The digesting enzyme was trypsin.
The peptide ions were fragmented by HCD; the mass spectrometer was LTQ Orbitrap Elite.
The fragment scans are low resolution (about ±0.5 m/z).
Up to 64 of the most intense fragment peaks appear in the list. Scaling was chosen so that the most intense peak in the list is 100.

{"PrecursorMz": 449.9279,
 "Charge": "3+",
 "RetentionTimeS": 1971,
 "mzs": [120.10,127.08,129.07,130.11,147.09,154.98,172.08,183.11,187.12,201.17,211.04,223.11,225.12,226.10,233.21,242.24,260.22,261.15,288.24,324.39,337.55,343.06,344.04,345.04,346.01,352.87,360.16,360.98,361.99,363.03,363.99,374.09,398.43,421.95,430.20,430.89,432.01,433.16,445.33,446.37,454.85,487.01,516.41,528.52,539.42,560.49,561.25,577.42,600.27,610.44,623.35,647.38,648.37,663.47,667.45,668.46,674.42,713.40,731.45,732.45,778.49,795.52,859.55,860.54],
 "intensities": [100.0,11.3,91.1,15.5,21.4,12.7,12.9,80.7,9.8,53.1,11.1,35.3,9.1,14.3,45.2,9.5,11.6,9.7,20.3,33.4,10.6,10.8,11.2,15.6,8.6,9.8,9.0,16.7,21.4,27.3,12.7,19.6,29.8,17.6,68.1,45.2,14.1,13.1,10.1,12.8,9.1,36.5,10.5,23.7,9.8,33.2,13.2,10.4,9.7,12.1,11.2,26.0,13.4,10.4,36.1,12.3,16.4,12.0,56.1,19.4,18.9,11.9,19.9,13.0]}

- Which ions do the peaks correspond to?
  147.09,y_1
260.22,y_2
577.42,y_5
731.45,y_7
859.55,y_8
430.20,y_8^2+
487.01,y_9^2+
560.49,y_10^2+
129.07,y_1-H2O
242.24,y_2-H2O
211.04,b_2-H2O
201.17,a_2
674.42,y_6 or b_6
120.10,Imm-F
732.45,y_7 13C
860.54,y_8 13C

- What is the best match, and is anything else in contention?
  #1 EVFIKGPGM[Oxidation]ILK (very high)

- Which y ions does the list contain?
  y1, y2, y5, y7, y8, y9 and y10.